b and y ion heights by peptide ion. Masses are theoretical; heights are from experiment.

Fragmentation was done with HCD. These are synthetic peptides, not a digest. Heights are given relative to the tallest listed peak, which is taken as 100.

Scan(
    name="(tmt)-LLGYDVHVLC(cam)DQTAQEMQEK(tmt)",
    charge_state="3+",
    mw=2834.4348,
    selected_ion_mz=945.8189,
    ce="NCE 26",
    Mz=[343.254,376.276,456.338,505.318,514.292,563.827,620.369,633.377,661.335,676.423,700.384,757.897,764.417,791.450,821.927,855.405,872.451,890.518,893.460,907.969,971.998,973.469,1021.519,1023.003,1027.577,1036.520,1092.556,1102.040,1126.646,1166.069,1190.559,1193.603,1230.590,1321.662,1436.689,1514.787,1596.719,1709.804],
    ab=[15,36,6,22,100,75,39,28,3,3,21,47,40,50,43,7,38,35,46,32,43,12,40,36,22,44,40,21,15,11,4,25,14,18,11,6,14,11],
    assignment=["b1+","y1+","b2+","y2+","b7++","b8++","b9++","y3+","y9++","b4+","b10++","b11++","y4+","b5+","b12++","y12++","b13++","b6+","y5+","b14++","b15++","y14++","y6+","y15++","b7+","b16++","y7+","b17++","b8+","b18++","y18++","y8+","b19++","y9+","y10+","b11+","y11+","y12+"]
)

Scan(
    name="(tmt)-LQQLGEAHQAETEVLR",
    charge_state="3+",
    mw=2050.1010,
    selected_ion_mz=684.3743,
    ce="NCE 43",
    Mz=[175.119,288.203,343.254,387.271,471.313,516.314,541.783,553.811,599.371,617.362,617.841,653.359,712.456,717.881,746.404,769.477,817.441,898.520,945.500,969.557,1082.559,1106.616,1153.596,1339.660],
    ab=[75,11,48,32,70,9,5,11,100,36,14,5,34,2,23,48,68,86,43,45,11,2,5,7],
    assignment=["y1+","y2+","b1+","y3+","b2+","y4+","y9++","b8++","b3+","y5+","b9++","b10++","b4+","b11++","y6+","b5+","y7+","b6+","y8+","b7+","y9+","b8+","y10+","y12+"]
)

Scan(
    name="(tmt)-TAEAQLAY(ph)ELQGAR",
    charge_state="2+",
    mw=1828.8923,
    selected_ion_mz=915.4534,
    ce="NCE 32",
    Mz=[175.119,246.156,303.178,331.218,402.255,431.236,531.298,544.320,602.335,673.363,730.393,843.477,914.514,987.430,1100.514,1157.544,1228.572,1286.587,1299.609,1399.671,1428.652,1499.689,1527.729,1584.751,1655.788],
    ab=[76,17,63,85,62,27,100,48,52,10,69,49,36,26,20,9,3,17,22,6,6,13,5,3,7],
    assignment=["y1+","y2+","y3+","b1+","b2+","y4+","b3+","y5+","b4+","y6+","b5+","b6+","b7+","y8+","y9+","b8+","y10+","b9+","y11+","b10+","y12+","y13+","b11+","b12+","b13+"]
)

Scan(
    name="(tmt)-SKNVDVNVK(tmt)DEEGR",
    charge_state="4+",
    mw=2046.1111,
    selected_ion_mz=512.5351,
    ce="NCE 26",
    Mz=[175.119,223.152,232.140,280.174,329.708,361.183,387.221,425.568,436.756,445.297,481.759,493.777,496.933,531.293,559.340,588.315,605.253,637.849,695.362,744.896,773.435,801.918],
    ab=[1,1,2,6,4,2,6,1,2,23,11,1,1,8,30,30,2,22,100,7,4,4],
    assignment=["y1+","b2++","y2+","b3++","b4++","y3+","b5++","y9+++","b6++","b2+","y6++","b7++","y11+++","y7++","b3+","y8++","y5+","y9++","y10++","y11++","b5+","y12++"]
)

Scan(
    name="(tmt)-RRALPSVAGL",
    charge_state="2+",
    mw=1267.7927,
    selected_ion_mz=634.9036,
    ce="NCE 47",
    Mz=[132.102,189.123,260.160,386.271,412.277,455.793,505.327,540.846,542.372,543.314,569.356,613.410,726.494,823.546,883.536,910.578,1009.647],
    ab=[79,100,16,31,28,69,24,10,12,12,10,7,7,5,5,7,3],
    assignment=["y1+","y2+","y3+","b1+","b5++","b6++","b7++","b8++","b2+","y6+","b9++","b3+","b4+","b5+","y9+","b6+","b7+"]
)

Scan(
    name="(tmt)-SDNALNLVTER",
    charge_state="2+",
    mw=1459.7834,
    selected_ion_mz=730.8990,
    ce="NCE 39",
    Mz=[175.119,304.162,317.202,405.209,432.229,504.278,546.272,617.309,730.393,731.405,844.436,915.526,957.520,1029.569,1056.589,1144.596,1157.636,1286.679],
    ab=[23,3,6,3,26,2,6,14,15,100,22,4,9,17,5,4,1,3],
    assignment=["y1+","y2+","b1+","y3+","b2+","y4+","b3+","b4+","b5+","y6+","b6+","y8+","b7+","y9+","b8+","y10+","b9+","b10+"]
)

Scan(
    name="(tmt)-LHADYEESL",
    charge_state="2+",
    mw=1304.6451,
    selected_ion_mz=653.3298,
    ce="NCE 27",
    Mz=[132.102,219.134,333.692,343.254,348.177,415.224,477.219,479.745,480.313,544.267,551.350,587.783,666.377,829.441,958.483,1087.526,1174.558],
    ab=[5,20,10,1,3,11,2,54,4,100,6,51,16,12,18,14,1],
    assignment=["y1+","y2+","b4++","b1+","y3+","b5++","y4+","b6++","b2+","b7++","b3+","b8++","b4+","b5+","b6+","b7+","b8+"]
)

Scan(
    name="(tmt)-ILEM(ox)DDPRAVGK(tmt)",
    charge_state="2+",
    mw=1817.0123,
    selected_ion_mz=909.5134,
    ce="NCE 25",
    Mz=[343.254,428.782,433.297,456.338,585.381,617.327,847.443,856.557,962.470,971.584,1233.646,1475.773],
    ab=[3,15,1,2,2,2,7,100,75,6,1,1],
    assignment=["b1+","y6++","y2+","b2+","b3+","y9++","b5+","y6+","b6+","y7+","y9+","y11+"]
)

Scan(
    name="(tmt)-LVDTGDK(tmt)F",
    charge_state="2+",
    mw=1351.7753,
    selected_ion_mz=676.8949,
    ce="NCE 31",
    Mz=[343.254,442.323,523.344,557.350,594.355,638.371,658.397,695.393,715.419,796.440,830.446,911.467,1010.536],
    ab=[52,34,100,97,27,4,13,16,5,83,83,36,47],
    assignment=["b1+","b2+","y2+","b3+","b7++","y3+","b4+","y4+","b5+","y5+","b6+","y6+","y7+"]
)